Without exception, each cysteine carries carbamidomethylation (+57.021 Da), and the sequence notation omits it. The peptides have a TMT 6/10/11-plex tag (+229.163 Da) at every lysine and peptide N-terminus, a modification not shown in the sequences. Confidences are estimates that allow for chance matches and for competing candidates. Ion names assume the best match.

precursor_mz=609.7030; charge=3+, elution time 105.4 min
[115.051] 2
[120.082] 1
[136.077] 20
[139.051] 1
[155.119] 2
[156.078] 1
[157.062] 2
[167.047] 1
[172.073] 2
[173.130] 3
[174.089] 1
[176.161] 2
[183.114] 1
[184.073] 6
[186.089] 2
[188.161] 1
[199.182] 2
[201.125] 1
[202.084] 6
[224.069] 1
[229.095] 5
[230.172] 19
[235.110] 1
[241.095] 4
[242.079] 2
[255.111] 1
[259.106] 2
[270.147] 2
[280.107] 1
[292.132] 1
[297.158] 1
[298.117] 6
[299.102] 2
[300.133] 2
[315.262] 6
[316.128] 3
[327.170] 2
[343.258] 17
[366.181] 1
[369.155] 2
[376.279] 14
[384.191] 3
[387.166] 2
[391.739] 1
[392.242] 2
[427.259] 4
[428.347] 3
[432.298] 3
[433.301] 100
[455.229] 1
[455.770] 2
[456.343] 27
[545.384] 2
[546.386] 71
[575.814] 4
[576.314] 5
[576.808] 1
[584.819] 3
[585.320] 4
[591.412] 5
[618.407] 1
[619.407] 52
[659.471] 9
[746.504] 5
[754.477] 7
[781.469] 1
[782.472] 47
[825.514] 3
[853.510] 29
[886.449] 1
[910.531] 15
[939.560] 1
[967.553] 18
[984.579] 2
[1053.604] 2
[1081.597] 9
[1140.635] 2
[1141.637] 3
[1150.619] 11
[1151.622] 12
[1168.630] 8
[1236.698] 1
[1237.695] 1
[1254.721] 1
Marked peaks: {"376.279": "y1+ +K", "433.301": "y2+ +G", "546.386": "y3+ +I", "659.471": "y4+ +L", "746.504": "y5+ +S", "343.258": "b1+ +L", "456.343": "b2+ +L", "619.407": "b3+ +Y", "782.472": "b4+ +Y", "853.510": "b5+ +A", "910.531": "b6+ +G", "967.553": "b7+ +G", "1081.597": "b8+ +N", "1168.630": "b9+ +S", "1150.619": "b9-H2O+", "315.262": "a1+", "428.347": "a2+", "591.412": "a3+", "754.477": "a4+", "825.514": "a5+", "939.560": "a7+", "1053.604": "a8+", "1140.635": "a9+", "115.051": "int. GG", "172.073": "int. GN", "173.130": "int. SL-CO", "174.089": "int. NS-CO", "183.114": "int. SL-H2O", "184.073": "int. NS-H2O", "186.089": "int. AGG", "201.125": "int. SL", "202.084": "int. NS", "229.095": "int. GGN", "235.110": "int. YA", "241.095": "int. GNS-H2O", "259.106": "int. GNS", "292.132": "int. YAG", "300.133": "int. AGGN", "316.128": "int. GGNS", "136.077": "imm(Y)", "230.172": "whole tag", "1141.637": "a9+ 13C", "1151.622": "b9-H2O+ 13C"}
ID: LLYYAGGNSLIGK
Confidence: confident, 99%
Other candidates: none
Chemical formula: C80[13C]8H141N17[15N]2O22 | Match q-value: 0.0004 | Species: Desulfitobacterium hafniense | Observed mass: 1826.087 Da | Residues the ladder does not order: none

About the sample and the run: Taxon: Desulfitobacterium hafniense DCB-2. Proteins were subjected to digestion with trypsin. Fragmentation was carried out by HCD, with Orbitrap Fusion Lumos as the instrument.